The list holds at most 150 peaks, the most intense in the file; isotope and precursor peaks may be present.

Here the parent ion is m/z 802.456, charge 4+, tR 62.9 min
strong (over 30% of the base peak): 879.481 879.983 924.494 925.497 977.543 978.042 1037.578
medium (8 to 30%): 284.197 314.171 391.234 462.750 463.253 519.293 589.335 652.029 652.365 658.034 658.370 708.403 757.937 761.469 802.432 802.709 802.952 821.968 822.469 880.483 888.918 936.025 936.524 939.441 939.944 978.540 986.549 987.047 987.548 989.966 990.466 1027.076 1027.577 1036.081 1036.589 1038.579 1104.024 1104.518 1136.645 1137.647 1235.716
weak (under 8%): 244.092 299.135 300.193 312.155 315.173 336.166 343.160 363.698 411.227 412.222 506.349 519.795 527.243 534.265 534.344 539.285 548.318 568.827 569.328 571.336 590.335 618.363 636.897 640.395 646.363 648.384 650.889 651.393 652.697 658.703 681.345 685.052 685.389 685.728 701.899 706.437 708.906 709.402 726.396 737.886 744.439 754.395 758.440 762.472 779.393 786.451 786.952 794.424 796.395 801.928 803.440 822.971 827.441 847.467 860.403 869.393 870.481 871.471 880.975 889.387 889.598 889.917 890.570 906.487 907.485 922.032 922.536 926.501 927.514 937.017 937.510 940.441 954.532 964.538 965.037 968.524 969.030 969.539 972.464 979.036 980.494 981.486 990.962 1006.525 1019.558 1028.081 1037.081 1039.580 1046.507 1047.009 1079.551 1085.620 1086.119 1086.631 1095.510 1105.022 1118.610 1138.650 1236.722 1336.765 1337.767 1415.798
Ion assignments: int. GAD (244.092) | b_3 (284.197) | int. PSN (299.135) | int. TVV (300.193) | int. PTH (336.166) | int. NID (343.160) | y_6^2+ (363.698) | y_3 (391.234) | int. PSNI (412.222) | y_8^2+ (462.750) | y_8^2+ 13C (463.253) | a_5 (506.349) | y_9^2+ (519.293) | y_9^2+ 13C (519.795) | int. PSNID (527.243) | int. PTHPT (534.265) | b_5 (534.344) | b_16^3+ (548.318) | y_10^2+ (568.827) | y_10^2+ 13C (569.328) | y_5 (589.335) | y_5 13C (590.335) | y_11^2+ (618.363) | b_6 (648.384) | b_12^2+ (650.889) | b_12^2+ 13C (651.393) | b_19^3+ (658.034) | b_19^3+ 13C (658.370) | b_19^3+ 13C2 (658.703) | b_13^2+ (708.403) | b_13^2+ 13C (708.906) | b_13^2+ 13C2 (709.402) | y_6 (726.396) | b_7-NH3 (744.439) | b_14^2+ (757.937) | b_14^2+ 13C (758.440) | b_7 (761.469) | b_7 13C (762.472) | b_15^2+ (786.451) | b_15^2+ 13C (786.952) | b_16^2+ (821.968) | b_16^2+ 13C (822.469) | b_16^2+ 13C2 (822.971) | y_7 (827.441) | b_17-H2O^2+ (870.481) | b_17^2+ (879.481) | b_17^2+ 13C (879.983) | b_17^2+ 13C2 (880.483) | y_8-H2O (906.487) | y_8-H2O 13C (907.485) | y_8 (924.494) | y_8 13C (925.497) | y_8 13C2 (926.501) | b_18^2+ (936.025) | b_18^2+ 13C (936.524) | b_19-H2O^2+ (977.543) | b_19-H2O^2+ 13C (978.042) | b_19-H2O^2+ 13C2 (978.540) | b_19-H2O^2+ 13C3 (979.036) | b_19^2+ (986.549) | b_19^2+ 13C (987.047) | b_19^2+ 13C2 (987.548) | y_9-H2O (1019.558) | b_20-H2O^2+ (1027.076) | b_20-H2O^2+ 13C (1027.577) | b_20-H2O^2+ 13C2 (1028.081) | b_20^2+ (1036.081) | b_20^2+ 13C (1036.589) | y_9 (1037.578) | y_9 13C (1038.579) | y_9 13C2 (1039.580) | b_21^2+ (1085.620) | b_21^2+ 13C (1086.119) | y_10 (1136.645) | y_10 13C (1137.647) | y_10 13C2 (1138.650) | y_11 (1235.716) | y_11 13C (1236.722) | y_12 (1336.765) | y_12 13C (1337.767) | b_13 (1415.798)
Likeliest peptide: GLILHNIKPSNIDVGADLTVVLPTHPTPFK (high)
Modifications: none
Chemical formula: C148H240N38O41
Monoisotopic mass: 3205.7863 Da
Protein match: Apolipophorin (PSYICH_LOCUS3168, A0A9P0CET2)
Residues: 1347-1376

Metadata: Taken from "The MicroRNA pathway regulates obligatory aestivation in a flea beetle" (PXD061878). Species sampled: Psylliodes chrysocephalus. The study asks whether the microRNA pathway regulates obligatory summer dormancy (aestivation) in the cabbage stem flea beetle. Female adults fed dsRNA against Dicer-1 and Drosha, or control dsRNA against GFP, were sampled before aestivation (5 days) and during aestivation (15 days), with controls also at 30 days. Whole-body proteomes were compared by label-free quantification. Sample details: material: whole body, adult females (pool of 4). Digestion of the proteins employed trypsin. Recorded with HCD fragmentation (instrument: Q Exactive).